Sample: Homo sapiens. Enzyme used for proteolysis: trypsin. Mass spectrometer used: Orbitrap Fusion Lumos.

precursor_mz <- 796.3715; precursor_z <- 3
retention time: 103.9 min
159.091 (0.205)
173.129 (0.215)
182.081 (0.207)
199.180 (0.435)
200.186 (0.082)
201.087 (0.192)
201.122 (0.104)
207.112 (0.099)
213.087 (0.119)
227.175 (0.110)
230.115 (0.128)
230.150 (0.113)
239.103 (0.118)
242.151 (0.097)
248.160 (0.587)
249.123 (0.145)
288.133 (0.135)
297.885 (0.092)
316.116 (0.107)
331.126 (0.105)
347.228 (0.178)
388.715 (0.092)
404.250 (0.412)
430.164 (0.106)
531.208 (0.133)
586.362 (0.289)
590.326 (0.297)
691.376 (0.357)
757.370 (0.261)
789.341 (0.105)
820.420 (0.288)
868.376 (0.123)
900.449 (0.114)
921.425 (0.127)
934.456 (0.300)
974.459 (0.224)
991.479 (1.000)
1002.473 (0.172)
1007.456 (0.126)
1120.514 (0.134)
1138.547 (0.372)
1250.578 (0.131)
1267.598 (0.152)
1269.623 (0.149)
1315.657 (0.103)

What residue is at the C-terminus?
K, lysine.

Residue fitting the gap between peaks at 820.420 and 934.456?
A residue mass of 114.043, that of asparagine (N), matches the observed gap of 114.036.

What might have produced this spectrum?
LITNDEAYAEEFGNETWGVTK 99%

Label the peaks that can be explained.
159.091 imm. W | 173.129 int VT-CO | 199.180 a2 | 201.087 int EA | 201.122 int VT | 227.175 b2 | 230.150 y2-H2O | 248.160 y2 | 288.133 int TW | 331.126 int TND | 347.228 y3 | 404.250 y4 | 590.326 y5 | 691.376 y6 | 757.370 b7 | 820.420 y7 | 934.456 y8 | 991.479 b9 | 1120.514 b10 | 1138.547 y10 | 1250.578 y11-NH3 | 1267.598 y11